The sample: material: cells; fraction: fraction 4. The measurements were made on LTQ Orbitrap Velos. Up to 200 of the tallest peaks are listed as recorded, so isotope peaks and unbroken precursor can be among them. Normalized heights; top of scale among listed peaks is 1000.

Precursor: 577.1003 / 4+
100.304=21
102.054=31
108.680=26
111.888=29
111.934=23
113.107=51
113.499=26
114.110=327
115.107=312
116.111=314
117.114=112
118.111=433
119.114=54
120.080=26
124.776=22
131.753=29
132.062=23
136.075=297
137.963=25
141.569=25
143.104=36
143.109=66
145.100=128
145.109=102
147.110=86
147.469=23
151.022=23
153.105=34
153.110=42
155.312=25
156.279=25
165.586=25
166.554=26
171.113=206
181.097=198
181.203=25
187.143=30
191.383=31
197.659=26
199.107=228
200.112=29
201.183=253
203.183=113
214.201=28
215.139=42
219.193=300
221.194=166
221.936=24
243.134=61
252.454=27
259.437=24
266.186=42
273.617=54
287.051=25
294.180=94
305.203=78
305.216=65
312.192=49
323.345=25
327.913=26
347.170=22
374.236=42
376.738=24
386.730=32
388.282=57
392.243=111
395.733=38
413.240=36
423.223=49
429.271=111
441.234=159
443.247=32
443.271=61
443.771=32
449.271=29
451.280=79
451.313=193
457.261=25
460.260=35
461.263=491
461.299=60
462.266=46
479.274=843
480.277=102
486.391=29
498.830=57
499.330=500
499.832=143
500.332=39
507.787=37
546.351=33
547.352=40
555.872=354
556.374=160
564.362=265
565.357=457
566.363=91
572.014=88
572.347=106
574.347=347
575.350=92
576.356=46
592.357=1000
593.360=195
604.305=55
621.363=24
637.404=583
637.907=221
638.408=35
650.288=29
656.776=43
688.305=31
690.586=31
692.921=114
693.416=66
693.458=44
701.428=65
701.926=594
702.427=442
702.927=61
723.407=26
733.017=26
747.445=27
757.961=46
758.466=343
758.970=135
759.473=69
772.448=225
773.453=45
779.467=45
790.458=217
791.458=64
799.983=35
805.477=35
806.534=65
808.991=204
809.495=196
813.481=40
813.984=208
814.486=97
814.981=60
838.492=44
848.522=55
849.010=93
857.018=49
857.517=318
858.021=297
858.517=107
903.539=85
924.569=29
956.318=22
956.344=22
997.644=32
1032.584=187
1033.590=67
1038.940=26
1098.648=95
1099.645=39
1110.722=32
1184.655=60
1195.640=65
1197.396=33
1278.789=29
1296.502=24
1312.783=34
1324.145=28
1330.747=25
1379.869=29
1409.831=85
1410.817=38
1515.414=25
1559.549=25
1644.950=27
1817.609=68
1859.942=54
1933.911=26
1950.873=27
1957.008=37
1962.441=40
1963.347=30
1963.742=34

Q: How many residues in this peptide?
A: Its length is 12 residues.

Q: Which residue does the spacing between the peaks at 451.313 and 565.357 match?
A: Observed difference: 114.044. Matching residue: asparagine (N). Residue mass: 114.043.

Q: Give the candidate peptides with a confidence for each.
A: [iTRAQ8plex]-SSIPTIEYLK[iTRAQ8plex]NK[iTRAQ8plex], near certain, 99%

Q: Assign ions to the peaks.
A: 102.054 is imm E, 113.107 is tag reporter, 114.110 is tag reporter, 115.107 is tag reporter, 116.111 is tag reporter, 117.114 is tag reporter, 118.111 is tag reporter, 119.114 is tag reporter, 136.075 is imm Y, 171.113 is int. PT-CO, 181.097 is int. PT-H2O, 187.143 is int. TI-CO, 199.107 is int. PT, 200.112 is int. PT iso1, 215.139 is int. TI, 243.134 is int. IE, 294.180 is int. IPT-H2O, 305.216 is tag ion, 312.192 is int. IPT, 392.243 is b1, 441.234 is int. PTIE, 451.280 is a2, 451.313 is y1, 461.263 is b2-H2O, 462.266 is b2-H2O iso1, 479.274 is b2, 480.277 is b2 iso1, 499.330 is y3++, 499.832 is y3++ iso1, 500.332 is y3++ iso2, 547.352 is y2-H2O, 555.872 is y4++, 556.374 is y4++ iso1, 564.362 is a3, 565.357 is y2, 566.363 is y2 iso1, 572.014 is y9+++, 572.347 is y9+++ iso1, 574.347 is b3-H2O, 575.350 is b3-H2O iso1, 576.356 is b3-H2O iso2, 592.357 is b3, 593.360 is b3 iso1, 637.404 is y5++, 637.907 is y5++ iso1, 638.408 is y5++ iso2, 692.921 is y6-H2O++, 693.416 is y6-H2O++ iso1, 701.926 is y6++, 702.427 is y6++ iso1, 702.927 is y6++ iso2, 758.466 is y7++, 758.970 is y7++ iso1, 759.473 is y7++ iso2, 772.448 is b5-H2O, 773.453 is b5-H2O iso1, 790.458 is b5, 791.458 is b5 iso1, 799.983 is y8-H2O++, 808.991 is y8++, 809.495 is y8++ iso1, 838.492 is int. EYLK[iTRAQ8plex], 849.010 is y9-NH3++, 857.517 is y9++, 858.021 is y9++ iso1, 858.517 is y9++ iso2, 903.539 is b6, 1032.584 is b7, 1033.590 is b7 iso1, 1195.640 is b8

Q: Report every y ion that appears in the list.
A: y1, y2, y3, y4, y5, y6, y7, y8 and y9.

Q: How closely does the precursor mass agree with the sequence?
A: The theoretical m/z is 577.1028, which gives an error of -4.3 ppm.

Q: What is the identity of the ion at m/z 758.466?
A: m/z 758.466 is due to y7++, that is, the last 7 residues (IEYLKNK), charge 2+.